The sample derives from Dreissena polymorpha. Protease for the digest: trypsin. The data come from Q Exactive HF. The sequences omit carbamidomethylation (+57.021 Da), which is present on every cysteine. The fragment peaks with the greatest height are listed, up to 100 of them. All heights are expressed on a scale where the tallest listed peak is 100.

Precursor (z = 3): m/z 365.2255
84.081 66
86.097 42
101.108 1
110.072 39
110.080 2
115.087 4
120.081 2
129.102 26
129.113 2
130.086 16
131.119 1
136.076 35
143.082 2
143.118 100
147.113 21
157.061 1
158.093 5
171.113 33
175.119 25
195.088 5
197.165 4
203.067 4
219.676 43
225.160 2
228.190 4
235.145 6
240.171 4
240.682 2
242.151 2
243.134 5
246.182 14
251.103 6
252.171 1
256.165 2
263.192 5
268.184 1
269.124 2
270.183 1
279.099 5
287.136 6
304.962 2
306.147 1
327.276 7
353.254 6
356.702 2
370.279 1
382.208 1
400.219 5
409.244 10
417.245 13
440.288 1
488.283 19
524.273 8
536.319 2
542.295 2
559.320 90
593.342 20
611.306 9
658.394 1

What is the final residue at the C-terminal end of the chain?
That is lysine (K).

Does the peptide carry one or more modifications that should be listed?
No modification to report.

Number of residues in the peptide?
It contains 9 residues.

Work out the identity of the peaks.
y1 +K (147.113), y2 +V (246.182), y3 +Y (409.244), y4 +D (524.273), y5 +S (611.306), b2^2 +KK (129.102), b3 +L (370.279), y1-NH3 (130.086), b2-NH3 (240.171), b3-NH3 (353.254), a1 (101.108), imm K-NH3 (84.081), imm L/I (86.097), imm Y (136.076)

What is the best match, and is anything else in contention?
KKLISDYVK
Est. probability: 99%

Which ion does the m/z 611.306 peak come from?
The peak at m/z 611.306 comes from y5, that is, the last 5 residues (SDYVK), charge 1+.

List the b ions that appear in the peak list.
b2 and b3.

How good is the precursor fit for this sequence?
The m/z calculates to 365.2254, so the error is +0.3 ppm.

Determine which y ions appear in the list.
y1, y2, y3, y4 and y5.